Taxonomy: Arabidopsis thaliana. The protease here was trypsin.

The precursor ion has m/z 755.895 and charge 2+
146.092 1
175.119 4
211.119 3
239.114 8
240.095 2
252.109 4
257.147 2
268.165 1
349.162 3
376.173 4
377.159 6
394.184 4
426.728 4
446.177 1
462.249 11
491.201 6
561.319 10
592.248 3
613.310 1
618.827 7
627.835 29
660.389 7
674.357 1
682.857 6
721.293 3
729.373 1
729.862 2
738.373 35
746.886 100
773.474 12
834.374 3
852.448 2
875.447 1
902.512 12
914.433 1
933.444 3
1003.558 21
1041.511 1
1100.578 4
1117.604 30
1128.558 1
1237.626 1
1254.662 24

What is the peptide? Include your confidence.
QQHNTELVVGMVR, near certain

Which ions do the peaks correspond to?
parent-18(2+) 746.89
y10 1117.60
y11(2+) 627.84
y11 1254.66
y9 1003.56
y8 902.51
y7 773.47
y4 462.25
y5 561.32
b2-18 239.11
y6 660.39
y11-18(2+) 618.83
b3-17 377.16
y12-18(2+) 682.86
b4-17 491.20
y10-17 1100.58
y1 175.12
int. HN 252.11
b3-18 376.17
b3 394.18
b7-17 834.37
b6-17 721.29
b5-17 592.25
b8-17 933.44
b2-17 240.10
y11-17 1237.63

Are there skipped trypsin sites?
Zero.

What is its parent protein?
(thale cress) hypothetical protein (At3g17300, A0A384L5T1), residues 33 to 45.

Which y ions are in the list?
y1, y4, y5, y6, y7, y8, y9, y10 and y11.